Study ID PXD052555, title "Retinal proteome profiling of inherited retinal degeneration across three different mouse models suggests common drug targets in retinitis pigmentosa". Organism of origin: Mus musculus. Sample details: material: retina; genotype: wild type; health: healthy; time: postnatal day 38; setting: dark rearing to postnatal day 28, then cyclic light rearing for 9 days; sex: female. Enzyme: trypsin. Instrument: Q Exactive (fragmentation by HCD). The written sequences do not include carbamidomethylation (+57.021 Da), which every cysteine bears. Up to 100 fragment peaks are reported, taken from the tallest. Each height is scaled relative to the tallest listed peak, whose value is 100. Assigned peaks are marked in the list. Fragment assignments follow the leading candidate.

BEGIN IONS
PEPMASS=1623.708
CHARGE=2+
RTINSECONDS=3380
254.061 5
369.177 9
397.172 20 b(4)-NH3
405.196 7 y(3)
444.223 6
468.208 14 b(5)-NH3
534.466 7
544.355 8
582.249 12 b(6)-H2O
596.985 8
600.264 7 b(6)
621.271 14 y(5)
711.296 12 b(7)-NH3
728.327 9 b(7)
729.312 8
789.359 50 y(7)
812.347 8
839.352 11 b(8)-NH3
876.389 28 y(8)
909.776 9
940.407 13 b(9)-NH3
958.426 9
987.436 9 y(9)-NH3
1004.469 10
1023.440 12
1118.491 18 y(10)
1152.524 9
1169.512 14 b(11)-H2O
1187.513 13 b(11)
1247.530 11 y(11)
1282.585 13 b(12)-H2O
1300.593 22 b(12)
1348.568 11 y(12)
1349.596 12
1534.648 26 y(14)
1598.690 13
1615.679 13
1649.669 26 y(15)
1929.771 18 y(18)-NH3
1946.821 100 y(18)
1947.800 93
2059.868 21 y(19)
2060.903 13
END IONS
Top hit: QADVADQQTTELPAEN(+0.98)GETENQSPASEEEK, probability 90%
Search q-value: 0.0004; Source protein: Non-histone chromosomal protein HMG-14 (Hmgn1, P18608); Residues: 62-91; Species: Mus musculus; Precursor neutral mass: 3245.401 Da